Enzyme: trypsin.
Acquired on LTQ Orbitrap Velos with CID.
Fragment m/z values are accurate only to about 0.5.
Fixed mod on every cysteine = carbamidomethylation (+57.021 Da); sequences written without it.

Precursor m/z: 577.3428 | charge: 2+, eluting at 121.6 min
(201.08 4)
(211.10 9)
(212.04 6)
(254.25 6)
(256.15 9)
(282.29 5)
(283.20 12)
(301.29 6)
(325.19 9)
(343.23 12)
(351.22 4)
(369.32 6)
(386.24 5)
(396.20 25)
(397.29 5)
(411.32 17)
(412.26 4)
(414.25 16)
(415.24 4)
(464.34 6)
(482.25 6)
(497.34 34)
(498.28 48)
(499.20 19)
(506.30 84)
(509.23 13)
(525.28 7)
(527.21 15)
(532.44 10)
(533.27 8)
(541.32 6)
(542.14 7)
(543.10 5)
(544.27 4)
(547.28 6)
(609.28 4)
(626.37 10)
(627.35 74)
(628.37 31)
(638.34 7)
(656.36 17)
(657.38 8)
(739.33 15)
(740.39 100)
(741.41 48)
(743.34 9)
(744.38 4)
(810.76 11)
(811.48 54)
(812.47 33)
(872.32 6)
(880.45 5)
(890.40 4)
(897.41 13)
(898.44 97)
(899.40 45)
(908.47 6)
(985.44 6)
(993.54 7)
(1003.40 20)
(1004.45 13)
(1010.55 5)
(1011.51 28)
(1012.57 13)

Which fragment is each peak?
- b3, 256.15
- b4-H2O, 325.19
- b4, 343.23
- a5, 386.24
- b5-H2O, 396.20
- b5-H2O isotope, 397.29
- y3, 411.32
- y3 isotope, 412.26
- b5, 414.25
- b5 isotope, 415.24
- y4, 498.28
- y4 isotope, 499.20
- y9++, 506.30
- b6-H2O, 509.23
- b6, 527.21
- y5-H2O, 609.28
- y5, 627.35
- y5 isotope, 628.37
- b7-H2O, 638.34
- b7, 656.36
- b7 isotope, 657.38
- y6, 740.39
- y6 isotope, 741.41
- b8, 743.34
- b8 isotope, 744.38
- y7, 811.48
- y7 isotope, 812.47
- y8-H2O, 880.45
- b9, 890.40
- y8, 898.44
- y8 isotope, 899.40
- b10-H2O, 985.44
- y9-H2O, 993.54
- b10, 1003.40
- b10 isotope, 1004.45
- y9, 1011.51
- y9 isotope, 1012.57

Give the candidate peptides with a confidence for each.
AALSALESFLK(+4.03), 99%

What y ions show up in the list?
y3, y4, y5, y6, y7, y8 and y9.

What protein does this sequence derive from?
DNA-dependent protein kinase catalytic subunit (PRKDC, P78527), residues 311 to 321.

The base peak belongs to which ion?
The peak at m/z 740.39 is the ion y6, which here means the last 6 residues (LESFLK), charge 1+.